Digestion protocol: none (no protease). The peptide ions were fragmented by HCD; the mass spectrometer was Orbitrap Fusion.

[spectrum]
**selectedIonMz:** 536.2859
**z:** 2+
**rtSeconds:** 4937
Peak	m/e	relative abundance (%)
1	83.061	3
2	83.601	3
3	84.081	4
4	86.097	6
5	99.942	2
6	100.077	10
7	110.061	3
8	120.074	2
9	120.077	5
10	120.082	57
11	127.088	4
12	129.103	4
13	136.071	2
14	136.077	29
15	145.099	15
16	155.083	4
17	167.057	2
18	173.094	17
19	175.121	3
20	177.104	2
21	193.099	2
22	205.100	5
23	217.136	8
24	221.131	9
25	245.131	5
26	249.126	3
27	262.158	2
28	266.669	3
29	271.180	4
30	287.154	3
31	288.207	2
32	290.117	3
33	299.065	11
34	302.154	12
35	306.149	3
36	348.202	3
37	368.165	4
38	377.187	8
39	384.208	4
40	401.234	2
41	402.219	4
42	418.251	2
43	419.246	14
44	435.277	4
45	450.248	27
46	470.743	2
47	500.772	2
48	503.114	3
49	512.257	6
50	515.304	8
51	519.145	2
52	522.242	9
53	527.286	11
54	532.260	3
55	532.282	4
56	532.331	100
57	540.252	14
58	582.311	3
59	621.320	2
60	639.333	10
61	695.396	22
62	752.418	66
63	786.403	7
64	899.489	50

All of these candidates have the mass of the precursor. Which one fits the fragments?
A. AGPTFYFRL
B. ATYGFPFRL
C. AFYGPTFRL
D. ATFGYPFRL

Result: D, ATFGYPFRL. Compare the matched b and y ions: 4 for A, 10 for B, 4 for C and 14 for D.

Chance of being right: 0.99
Explained peaks: [(86.10, "imm L/I"), (120.08, "imm F"), (136.08, "imm Y"), (145.10, "a2"), (155.08, "b2-H2O"), (173.09, "b2"), (177.10, "internal FG-CO"), (205.10, "internal FG"), (217.14, "internal PF-CO"), (221.13, "internal TF-CO"), (245.13, "internal PF"), (249.13, "internal TF"), (266.67, "y4^2"), (271.18, "y2-NH3"), (288.21, "y2"), (302.15, "b3-H2O"), (306.15, "internal TFG"), (348.20, "y5^2"), (368.17, "internal FGY"), (377.19, "b4"), (401.23, "internal PFR"), (418.25, "y3-NH3"), (435.28, "y3"), (450.25, "y7^2"), (470.74, "b8^2"), (500.77, "y8^2"), (512.26, "a5"), (515.30, "y4-NH3"), (522.24, "b5-H2O"), (527.29, "precursor-H2O^2"), (532.33, "y4"), (540.25, "b5"), (695.40, "y5"), (752.42, "y6"), (899.49, "y7")]